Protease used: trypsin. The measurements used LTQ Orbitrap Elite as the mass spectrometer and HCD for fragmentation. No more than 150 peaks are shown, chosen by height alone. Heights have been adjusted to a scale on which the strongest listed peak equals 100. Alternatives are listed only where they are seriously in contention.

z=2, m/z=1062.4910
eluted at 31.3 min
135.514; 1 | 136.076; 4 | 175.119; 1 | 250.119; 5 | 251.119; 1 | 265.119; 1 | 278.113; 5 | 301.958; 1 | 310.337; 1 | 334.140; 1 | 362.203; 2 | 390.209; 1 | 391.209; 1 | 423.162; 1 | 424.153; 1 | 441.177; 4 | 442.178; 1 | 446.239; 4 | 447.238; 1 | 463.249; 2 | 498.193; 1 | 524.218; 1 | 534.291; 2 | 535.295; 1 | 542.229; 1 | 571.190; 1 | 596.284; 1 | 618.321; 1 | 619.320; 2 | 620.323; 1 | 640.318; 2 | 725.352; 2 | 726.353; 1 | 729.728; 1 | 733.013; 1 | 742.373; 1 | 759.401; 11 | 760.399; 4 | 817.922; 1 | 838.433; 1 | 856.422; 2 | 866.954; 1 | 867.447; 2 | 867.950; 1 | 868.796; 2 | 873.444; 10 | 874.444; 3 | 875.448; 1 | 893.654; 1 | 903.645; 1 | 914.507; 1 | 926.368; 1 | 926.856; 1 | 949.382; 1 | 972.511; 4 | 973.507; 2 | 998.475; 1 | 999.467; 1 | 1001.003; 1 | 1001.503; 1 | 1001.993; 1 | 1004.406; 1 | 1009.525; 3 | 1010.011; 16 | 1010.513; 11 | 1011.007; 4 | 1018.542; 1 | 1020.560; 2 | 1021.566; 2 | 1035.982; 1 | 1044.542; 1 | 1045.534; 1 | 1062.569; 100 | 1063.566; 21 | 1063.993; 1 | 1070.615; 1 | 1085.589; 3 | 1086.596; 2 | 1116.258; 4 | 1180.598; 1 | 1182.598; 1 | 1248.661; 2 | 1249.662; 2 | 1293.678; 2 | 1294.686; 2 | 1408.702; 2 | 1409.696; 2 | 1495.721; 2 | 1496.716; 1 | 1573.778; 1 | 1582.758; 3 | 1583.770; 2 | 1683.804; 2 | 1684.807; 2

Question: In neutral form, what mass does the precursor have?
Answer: Mass (neutral) 2122.967 Da, computed as (m/z − 1.00728) × 2.

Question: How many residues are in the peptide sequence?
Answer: It contains 18 residues.

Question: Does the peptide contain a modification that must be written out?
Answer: Yes, the peptide carries carbamidomethylation on C7.

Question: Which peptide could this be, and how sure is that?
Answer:
1. NYYTSSC(cam)YLVNPQATTNK	almost certain

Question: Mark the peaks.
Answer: y3 362.203; y4 463.249; y5 534.291; y7 759.401; y8 873.444; y9 972.511; y10 1085.589; y11 1248.661; y12 1408.702; y13 1495.721; y14 1582.758; y15 1683.804; b2 278.113; b3 441.177; b4 542.229; y7-NH3 742.373; y8-NH3 856.422; b3-NH3 424.153; b4-H2O 524.218; a2 250.119; int YT 265.119; Y immonium 136.076; b3 13C 442.178; y5 13C 535.295; y7 13C 760.399; y8 13C 874.444; y8 13C2 875.448; y9 13C 973.507; y10 13C 1086.596; y11 13C 1249.662; y12 13C 1409.696; y13 13C 1496.716; y14 13C 1583.770; y15 13C 1684.807

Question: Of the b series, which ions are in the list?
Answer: b2, b3 and b4.

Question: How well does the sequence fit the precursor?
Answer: The mass error is +2.1 ppm, as the calculated m/z is 1062.4888.